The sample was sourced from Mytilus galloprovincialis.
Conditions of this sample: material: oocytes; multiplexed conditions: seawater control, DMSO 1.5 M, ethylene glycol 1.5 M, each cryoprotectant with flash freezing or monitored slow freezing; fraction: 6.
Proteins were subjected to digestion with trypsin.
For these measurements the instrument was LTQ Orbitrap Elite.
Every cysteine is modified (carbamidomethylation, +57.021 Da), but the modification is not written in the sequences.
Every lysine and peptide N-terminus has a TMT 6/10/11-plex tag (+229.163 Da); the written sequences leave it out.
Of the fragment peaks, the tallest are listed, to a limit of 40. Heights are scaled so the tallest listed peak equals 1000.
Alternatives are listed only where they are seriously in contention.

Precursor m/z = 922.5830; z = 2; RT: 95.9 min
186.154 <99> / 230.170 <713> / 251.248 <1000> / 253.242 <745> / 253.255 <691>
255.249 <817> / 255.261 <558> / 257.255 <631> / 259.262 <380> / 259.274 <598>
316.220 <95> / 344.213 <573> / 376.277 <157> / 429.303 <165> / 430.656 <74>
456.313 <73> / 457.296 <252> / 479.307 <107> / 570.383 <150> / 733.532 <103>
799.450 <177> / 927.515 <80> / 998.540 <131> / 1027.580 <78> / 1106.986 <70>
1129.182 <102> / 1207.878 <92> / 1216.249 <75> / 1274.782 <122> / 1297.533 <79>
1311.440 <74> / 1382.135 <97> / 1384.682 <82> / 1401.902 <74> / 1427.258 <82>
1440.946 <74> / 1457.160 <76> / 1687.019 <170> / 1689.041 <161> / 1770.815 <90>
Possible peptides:
#1 NIINDQALKK | near certain
Precursor mass error: +0.8 ppm | Explained intensity: 27% | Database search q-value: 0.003 | Measured neutral mass: 1843.151 Da | Residues the ladder does not order: N4-D5
Assigned peaks:
230.170: whole tag
316.220: a1
344.213: b1
376.277: y1
429.303: a2
457.296: b2
570.383: b3
733.532: y2
799.450: b5
927.515: b6
998.540: b7
1274.782: y7